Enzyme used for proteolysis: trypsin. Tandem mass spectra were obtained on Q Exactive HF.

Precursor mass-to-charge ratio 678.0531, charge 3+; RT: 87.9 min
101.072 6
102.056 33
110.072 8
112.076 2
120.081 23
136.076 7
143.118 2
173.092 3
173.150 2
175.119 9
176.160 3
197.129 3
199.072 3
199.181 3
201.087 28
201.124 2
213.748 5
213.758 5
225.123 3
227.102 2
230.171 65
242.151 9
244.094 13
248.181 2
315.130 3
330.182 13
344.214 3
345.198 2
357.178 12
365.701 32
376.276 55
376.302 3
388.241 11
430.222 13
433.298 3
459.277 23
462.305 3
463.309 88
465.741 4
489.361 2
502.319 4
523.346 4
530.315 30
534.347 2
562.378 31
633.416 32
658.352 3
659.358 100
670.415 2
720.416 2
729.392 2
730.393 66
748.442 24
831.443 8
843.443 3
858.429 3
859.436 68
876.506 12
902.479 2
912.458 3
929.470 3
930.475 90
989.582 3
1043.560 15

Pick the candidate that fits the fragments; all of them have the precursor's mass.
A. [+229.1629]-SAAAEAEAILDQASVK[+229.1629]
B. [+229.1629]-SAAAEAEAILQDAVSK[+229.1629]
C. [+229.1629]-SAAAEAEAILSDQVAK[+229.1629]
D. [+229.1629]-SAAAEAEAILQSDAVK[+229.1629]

Select B ([+229.1629]-SAAAEAEAILQDAVSK[+229.1629]).

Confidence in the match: 99%
Marked peaks: imm(Q) at 101.07, imm(E) at 102.06, int AE-CO at 173.09, int AE at 201.09, intact tag at 230.17, int LQ at 242.15, int QD at 244.09, int QDA at 315.13, int LQD at 357.18, y1+ at 376.28, b2+ at 388.24, b3+ at 459.28, y2+ at 463.31, a4+ at 502.32, b4+ at 530.32, y3+ at 562.38, y4+ at 633.42, b5+ at 659.36, b6+ at 730.39, y5+ at 748.44, a7+ at 831.44, b7+ at 859.44, y6+ at 876.51, a8+ at 902.48, b8-H2O+ at 912.46, b8+ at 930.48, y7+ at 989.58, b9+ at 1043.56